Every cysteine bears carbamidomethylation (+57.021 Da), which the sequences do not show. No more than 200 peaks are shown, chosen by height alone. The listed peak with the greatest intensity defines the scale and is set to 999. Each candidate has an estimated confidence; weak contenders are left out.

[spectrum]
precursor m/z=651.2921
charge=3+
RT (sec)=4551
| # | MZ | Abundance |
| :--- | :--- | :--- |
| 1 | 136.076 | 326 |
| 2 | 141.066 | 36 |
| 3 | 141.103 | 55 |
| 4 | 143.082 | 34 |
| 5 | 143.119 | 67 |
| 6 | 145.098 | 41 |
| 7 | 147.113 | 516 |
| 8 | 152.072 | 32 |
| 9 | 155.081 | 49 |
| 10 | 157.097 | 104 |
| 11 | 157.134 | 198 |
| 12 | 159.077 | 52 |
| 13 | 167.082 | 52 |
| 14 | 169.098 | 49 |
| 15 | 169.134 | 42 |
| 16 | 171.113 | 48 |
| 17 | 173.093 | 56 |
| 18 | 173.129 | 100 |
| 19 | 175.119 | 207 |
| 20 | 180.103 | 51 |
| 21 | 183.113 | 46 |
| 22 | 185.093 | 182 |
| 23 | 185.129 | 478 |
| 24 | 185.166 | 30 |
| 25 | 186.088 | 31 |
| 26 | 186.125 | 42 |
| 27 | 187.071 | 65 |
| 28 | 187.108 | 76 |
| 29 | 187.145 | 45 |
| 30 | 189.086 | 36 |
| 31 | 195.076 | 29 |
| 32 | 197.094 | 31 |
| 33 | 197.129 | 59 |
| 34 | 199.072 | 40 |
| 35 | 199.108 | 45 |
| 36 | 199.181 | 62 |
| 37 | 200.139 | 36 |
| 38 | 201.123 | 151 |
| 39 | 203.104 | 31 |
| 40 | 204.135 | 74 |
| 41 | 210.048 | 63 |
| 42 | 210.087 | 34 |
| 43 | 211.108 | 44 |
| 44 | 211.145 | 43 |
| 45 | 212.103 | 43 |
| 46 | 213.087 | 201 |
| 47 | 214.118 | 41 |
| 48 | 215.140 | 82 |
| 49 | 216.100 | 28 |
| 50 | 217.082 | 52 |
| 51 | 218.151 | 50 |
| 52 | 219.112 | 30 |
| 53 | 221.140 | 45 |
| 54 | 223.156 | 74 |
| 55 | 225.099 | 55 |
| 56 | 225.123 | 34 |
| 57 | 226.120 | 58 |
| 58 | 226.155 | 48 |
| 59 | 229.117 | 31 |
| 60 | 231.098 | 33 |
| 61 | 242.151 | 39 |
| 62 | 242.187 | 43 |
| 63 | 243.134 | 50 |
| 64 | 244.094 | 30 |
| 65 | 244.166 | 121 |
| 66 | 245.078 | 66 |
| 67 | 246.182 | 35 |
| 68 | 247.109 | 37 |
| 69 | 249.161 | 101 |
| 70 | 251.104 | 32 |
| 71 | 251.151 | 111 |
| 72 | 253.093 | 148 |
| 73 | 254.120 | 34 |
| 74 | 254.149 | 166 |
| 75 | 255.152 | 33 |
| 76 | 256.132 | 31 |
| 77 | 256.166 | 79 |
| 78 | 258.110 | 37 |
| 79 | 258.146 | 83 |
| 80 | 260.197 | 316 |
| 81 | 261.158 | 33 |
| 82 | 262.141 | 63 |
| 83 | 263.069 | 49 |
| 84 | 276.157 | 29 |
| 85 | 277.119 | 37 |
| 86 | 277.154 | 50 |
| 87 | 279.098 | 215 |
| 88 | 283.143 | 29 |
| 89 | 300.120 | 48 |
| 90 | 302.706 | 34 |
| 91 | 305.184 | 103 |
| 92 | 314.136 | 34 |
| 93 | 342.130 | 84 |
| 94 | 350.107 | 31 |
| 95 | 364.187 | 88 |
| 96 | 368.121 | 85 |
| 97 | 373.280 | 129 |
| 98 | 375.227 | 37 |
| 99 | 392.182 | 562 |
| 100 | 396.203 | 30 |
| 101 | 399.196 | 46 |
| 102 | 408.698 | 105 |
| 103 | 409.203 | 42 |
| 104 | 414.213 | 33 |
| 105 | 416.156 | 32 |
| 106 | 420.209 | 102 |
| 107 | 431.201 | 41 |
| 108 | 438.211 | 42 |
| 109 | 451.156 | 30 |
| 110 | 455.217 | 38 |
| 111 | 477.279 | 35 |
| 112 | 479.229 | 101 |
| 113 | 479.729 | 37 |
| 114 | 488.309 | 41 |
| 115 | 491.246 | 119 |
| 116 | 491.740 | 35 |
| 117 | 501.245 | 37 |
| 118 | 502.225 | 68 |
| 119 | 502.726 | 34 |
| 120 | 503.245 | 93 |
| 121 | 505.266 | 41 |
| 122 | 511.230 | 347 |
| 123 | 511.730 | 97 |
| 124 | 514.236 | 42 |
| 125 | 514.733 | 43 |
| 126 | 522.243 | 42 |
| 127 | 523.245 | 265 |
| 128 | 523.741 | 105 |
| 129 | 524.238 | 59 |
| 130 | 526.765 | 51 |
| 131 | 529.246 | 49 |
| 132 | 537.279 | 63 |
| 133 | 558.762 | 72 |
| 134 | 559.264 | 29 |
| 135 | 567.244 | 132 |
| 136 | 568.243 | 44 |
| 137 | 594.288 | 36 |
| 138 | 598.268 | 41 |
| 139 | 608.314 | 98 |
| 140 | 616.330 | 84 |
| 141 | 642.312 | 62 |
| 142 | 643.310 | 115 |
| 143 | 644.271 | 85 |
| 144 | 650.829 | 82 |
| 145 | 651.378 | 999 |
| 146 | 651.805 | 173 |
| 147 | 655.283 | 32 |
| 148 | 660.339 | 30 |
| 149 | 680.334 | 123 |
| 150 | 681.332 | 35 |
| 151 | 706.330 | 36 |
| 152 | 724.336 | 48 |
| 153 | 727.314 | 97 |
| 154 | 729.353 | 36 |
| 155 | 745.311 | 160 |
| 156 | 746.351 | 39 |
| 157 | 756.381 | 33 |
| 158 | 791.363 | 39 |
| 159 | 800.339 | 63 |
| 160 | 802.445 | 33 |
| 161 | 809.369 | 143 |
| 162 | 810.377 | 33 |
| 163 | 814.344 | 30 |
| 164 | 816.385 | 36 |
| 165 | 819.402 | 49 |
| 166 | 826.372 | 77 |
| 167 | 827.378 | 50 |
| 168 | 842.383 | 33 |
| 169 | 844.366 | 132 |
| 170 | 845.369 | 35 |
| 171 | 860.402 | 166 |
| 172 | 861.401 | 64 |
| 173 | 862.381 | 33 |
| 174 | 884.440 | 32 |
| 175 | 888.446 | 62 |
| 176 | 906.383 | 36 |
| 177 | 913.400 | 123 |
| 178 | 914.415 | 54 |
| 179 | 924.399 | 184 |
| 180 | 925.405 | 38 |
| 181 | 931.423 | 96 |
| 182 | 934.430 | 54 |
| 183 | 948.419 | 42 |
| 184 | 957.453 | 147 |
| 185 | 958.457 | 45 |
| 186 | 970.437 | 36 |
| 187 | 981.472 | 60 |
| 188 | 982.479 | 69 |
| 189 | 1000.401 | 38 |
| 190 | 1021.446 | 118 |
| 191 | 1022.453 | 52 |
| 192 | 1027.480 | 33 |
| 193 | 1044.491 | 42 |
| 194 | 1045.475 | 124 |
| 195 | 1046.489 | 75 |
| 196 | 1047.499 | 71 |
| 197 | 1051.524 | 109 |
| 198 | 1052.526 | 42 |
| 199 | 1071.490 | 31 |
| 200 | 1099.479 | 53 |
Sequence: LYDHDTVSPDELM(ox)DSAK
Certainty: confident, 99%
Chemical formula: C82H126N20O33S
Calculated mass: 1950.8517 Da
Explained intensity: 34%
Cleavages seen: 14 of 16
Order taken from the database: L1-Y2, V7-S8
Ion assignments:
- 136.076: immonium Y
- 147.113: y1
- 200.139: y2-H2O
- 201.123: y2-NH3
- 218.151: y2
- 249.161: a2
- 277.154: b2
- 300.120: int. SPD
- 305.184: y3
- 342.130: int. PDE
- 364.187: a3
- 368.121: int. DHD
- 392.182: b3
- 416.156: int. YDH
- 420.209: y4
- 455.217: int. PDEL
- 479.229: y9-CH4SO 2+
- 479.729: y9-CH4SO 2+ isotope
- 501.245: a4
- 502.225: y9-H2O 2+
- 502.726: y9-H2O 2+ isotope
- 503.245: y5-CH4SO
- 511.230: y9 2+
- 511.730: y9 2+ isotope
- 514.733: b9 2+
- 529.246: b4
- 567.244: y5
- 568.243: y5 isotope
- 616.330: y6-CH4SO
- 644.271: b5
- 680.334: y6
- 681.332: y6 isotope
- 727.314: b6-H2O
- 745.311: b6
- 791.363: y7-H2O
- 809.369: y7
- 810.377: y7 isotope
- 826.372: b7-H2O
- 827.378: b7-H2O isotope
- 860.402: y8-CH4SO
- 861.401: y8-CH4SO isotope
- 906.383: y8-H2O
- 913.400: b8-H2O
- 924.399: y8
- 925.405: y8 isotope
- 931.423: b8
- 957.453: y9-CH4SO
- 958.457: y9-CH4SO isotope
- 1021.446: y9
- 1022.453: y9 isotope
- 1044.491: y10-CH4SO

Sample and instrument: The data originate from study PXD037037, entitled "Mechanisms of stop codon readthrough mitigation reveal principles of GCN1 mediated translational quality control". The study covers Caenorhabditis elegans and Homo sapiens. Proteolysis: trypsin. The mass spectrometer used was Q Exactive HF, with HCD as the fragmentation method.